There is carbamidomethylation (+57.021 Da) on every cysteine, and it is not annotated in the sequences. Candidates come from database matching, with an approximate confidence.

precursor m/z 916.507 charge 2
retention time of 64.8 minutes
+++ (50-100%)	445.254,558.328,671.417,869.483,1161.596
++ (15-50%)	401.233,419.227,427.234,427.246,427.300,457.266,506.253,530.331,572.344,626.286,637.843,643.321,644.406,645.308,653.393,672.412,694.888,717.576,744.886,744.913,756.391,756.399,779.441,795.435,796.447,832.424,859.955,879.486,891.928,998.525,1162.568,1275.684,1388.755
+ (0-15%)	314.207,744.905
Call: IMVTLLYELIHSGNTK, 0.99
Mods: none
Share of listed intensity explained: 59%
Bonds covered: 11 of 15
Source protein: 3-ketoacyl-CoA thiolase (NEF87_001581, A0ABY6HP46)
Taxon: Candidatus Lokiarchaeum
Precursor neutral mass: 1830.999 Da
Fragment assignments: 671.417 (b6) | 1161.596 (y10) | 869.483 (y8) | 445.254 (b4) | 558.328 (b5) | 506.253 (y5) | 643.321 (y6) | 756.399 (y7) | 653.393 (b6-18) | 998.525 (y9) | 427.234 (b4-18) | 626.286 (y6-17) | 419.227 (y4) | 859.955 (y15^2+) | 637.843 (y11^2+) | 314.207 (VTL internal) | 744.905 (y13^2+)

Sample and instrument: Derived from Candidatus Lokiarchaeum ossiferum. Conditions of this sample: material: formaldehyde-crosslinked cell lysate; treatment: anti-Lokiactin antibody pull-down; extract: immunoprecipitation, on-bead digest. The enzyme used for digestion was trypsin. Data acquired on timsTOF HT.